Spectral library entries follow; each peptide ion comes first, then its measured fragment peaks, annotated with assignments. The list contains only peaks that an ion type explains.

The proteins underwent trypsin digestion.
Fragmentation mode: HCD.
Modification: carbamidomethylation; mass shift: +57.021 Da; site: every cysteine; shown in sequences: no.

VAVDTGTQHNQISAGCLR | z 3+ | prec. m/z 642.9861
171.112,1.00 <b2+>
175.119,0.22 <y1+>
586.283,0.38 <y16+++>
663.322,0.70 <y6+>
721.351,0.18 <y13++>
771.872,0.39 <y14++>
820.385,0.26 <b16++>
829.390,0.99 <y15++>
878.922,0.70 <y16++>
1018.503,0.27 <y9+>
1155.571,0.19 <y10+>
Probability correct: 99%

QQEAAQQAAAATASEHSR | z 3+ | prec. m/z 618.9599
175.119,0.10 <y1+>
239.113,0.12 <b2-H2O+>
240.098,0.40 <b2-NH3+>
257.124,0.11 <b2+>
262.150,0.07 <y2+>
328.163,0.09 <internal-AQQ>
369.140,0.31 <b3-NH3+>
399.209,0.09 <y3+>
440.177,0.23 <b4-NH3+>
510.229,0.09 <b5-H2O+>
528.248,0.12 <b5+>
612.959,1.00 <p-H2O+++>
615.285,0.17 <y5+>
655.315,0.10 <y13-H2O++>
655.810,0.11 <y13-NH3++>
656.298,0.09 <b6+>
664.322,0.29 <y13++>
686.320,0.18 <y6+>
699.838,0.15 <y14++>
735.361,0.15 <y15++>
735.859,0.20 <y15++ 13C>
787.369,0.29 <y7+>
799.879,0.12 <y16++>
858.407,0.30 <y8+>
929.442,0.28 <y9+>
1000.484,0.21 <y10+>
1071.516,0.09 <y11+>
Probability correct: 99%

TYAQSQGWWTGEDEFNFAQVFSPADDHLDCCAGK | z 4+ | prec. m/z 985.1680
159.092,0.55 <immonium W>
204.135,0.14 <y2+>
237.123,0.46 <a2+>
333.154,0.13 <internal-NFA>
336.155,0.23 <b3+>
464.216,0.14 <b4+>
595.235,0.16 <y5+>
679.778,0.51 <y12++>
723.294,0.40 <y13++>
736.333,0.25 <b7+>
796.826,1.00 <y14++>
846.354,0.31 <y15++>
901.880,0.18 <y16-NH3++>
910.391,0.43 <y16++>
922.408,0.28 <b8+>
945.911,0.50 <y17++>
946.412,0.77 <y17++ 13C>
960.404,0.20 <y8+>
1006.091,0.27 <y26+++>
1019.441,0.40 <y18++>
1076.461,0.21 <y19++>
1108.476,0.19 <b9+>
1150.002,0.33 <y20++>
1358.553,0.40 <y12+>
1445.575,0.24 <y13+>
Probability correct: 99%